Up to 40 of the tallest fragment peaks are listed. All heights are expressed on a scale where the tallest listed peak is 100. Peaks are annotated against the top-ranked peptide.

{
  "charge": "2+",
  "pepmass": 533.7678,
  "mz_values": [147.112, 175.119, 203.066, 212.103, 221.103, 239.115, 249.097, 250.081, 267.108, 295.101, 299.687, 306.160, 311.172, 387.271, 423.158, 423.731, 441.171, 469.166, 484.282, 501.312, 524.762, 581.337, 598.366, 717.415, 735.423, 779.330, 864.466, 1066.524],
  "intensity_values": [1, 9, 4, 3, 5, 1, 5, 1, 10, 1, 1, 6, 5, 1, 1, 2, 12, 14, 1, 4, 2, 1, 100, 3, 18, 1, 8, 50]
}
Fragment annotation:
- y5, 598.366
- parent, 1066.524
- y6, 735.423
- b4, 469.166
- a4, 441.171
- internal-EH, 267.108
- y1, 175.119
- y7, 864.466
- internal-EH-H2O, 249.097
- internal-PNV, 311.172
- b2, 203.066
- y4, 501.312
- internal-PN, 212.103
- parent-H2O^2, 524.762
- y7-H2O^2, 423.731
- y5-NH3, 581.337
- b7, 779.330
- y5^2, 299.687
- y3, 387.271
- internal-EH-CO, 239.115
- y4-NH3, 484.282
Candidate sequences:
  SDEHPNVIR, probability 99%
Calculated monoisotopic mass: 1065.5203 Da; Mass error: +0.7 ppm; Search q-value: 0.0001; Specificity: one end was not made by the enzyme; Order not fixed by the main ion series: S1-D2

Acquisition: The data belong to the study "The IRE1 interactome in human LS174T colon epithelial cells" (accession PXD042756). Sample species: Homo sapiens. Sample details: strain: LS174T; material: colon epithelial cell line. Cleaved with trypsin. Run on Q Exactive. Fragment peaks have been charge-reduced to 1+ wherever their charge could be determined.